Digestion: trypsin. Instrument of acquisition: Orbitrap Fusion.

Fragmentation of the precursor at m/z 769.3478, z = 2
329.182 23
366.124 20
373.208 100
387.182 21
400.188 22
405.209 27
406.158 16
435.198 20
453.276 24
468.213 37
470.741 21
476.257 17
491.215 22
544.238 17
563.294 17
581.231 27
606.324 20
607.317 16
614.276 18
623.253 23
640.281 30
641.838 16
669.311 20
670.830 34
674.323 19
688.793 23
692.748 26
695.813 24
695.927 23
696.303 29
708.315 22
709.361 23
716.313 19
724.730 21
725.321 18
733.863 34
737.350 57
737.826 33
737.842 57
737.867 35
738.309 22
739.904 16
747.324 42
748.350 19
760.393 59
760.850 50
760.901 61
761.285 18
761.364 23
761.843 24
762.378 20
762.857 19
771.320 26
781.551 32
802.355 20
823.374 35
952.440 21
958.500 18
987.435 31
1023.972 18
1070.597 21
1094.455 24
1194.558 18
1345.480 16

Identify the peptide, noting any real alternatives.
FKEM[+15.9949]YSEYAPEK
Estimated confidence: 99%

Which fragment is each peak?
y3 373.208; b3 405.209; y5 607.317; b10-NH3(2+) 623.253; y11(2+) 695.813; b11(2+) 696.303; parent-CH4SO(2+) 737.350; b6 802.355; y7 823.374; b8 1094.455

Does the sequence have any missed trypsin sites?
Number missed: 1, directly after K2.

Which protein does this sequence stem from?
ABC transporter-like protein (NU08_0265, A0A444W580, Flavobacterium anhuiense), residues 104 to 115; it is shared, with other genes numbering 1.